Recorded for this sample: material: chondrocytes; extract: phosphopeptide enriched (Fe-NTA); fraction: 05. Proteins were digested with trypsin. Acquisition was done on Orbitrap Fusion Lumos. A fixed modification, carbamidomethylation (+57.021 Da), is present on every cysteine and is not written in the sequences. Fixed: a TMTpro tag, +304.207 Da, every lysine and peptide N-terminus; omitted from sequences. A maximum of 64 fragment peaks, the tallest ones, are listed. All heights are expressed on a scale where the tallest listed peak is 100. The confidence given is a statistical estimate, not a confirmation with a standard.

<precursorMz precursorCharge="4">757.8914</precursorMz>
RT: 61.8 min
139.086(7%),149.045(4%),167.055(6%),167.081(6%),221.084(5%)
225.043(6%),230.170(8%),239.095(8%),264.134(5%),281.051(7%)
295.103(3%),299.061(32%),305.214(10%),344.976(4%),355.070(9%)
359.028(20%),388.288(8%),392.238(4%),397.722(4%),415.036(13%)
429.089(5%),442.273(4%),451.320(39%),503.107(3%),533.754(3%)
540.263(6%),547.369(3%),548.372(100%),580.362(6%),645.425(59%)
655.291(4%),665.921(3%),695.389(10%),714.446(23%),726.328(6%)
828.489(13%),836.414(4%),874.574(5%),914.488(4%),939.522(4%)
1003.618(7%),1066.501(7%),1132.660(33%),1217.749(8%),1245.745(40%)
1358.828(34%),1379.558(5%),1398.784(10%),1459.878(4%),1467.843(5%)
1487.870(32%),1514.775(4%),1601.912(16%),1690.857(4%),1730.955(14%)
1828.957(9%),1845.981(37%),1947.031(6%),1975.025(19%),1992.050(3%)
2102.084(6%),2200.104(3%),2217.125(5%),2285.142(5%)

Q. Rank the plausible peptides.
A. HKEELLENEDEQNS(ph)PPK
Estimated probability: 99%

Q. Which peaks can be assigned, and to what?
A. 305.214 = intact tag, 442.273 = b1, 451.320 = y1, 548.372 = y2, 645.425 = y3, 714.446 = y4-98, 828.489 = y5-98, 874.574 = b2, 914.488 = b10-18^2, 1003.618 = b3, 1132.660 = b4, 1217.749 = a5, 1245.745 = b5, 1358.828 = b6, 1459.878 = a7, 1487.870 = b7, 1514.775 = p^2, 1601.912 = b8, 1730.955 = b9, 1828.957 = b10-17, 1845.981 = b10, 1947.031 = a11, 1975.025 = b11, 2200.104 = b13-17, 2217.125 = b13

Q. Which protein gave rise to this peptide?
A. Sister chromatid cohesion protein PDS5 homolog B (Pds5b, Q4VA53), residues 1268 to 1284.

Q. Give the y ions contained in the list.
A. y1, y2 and y3.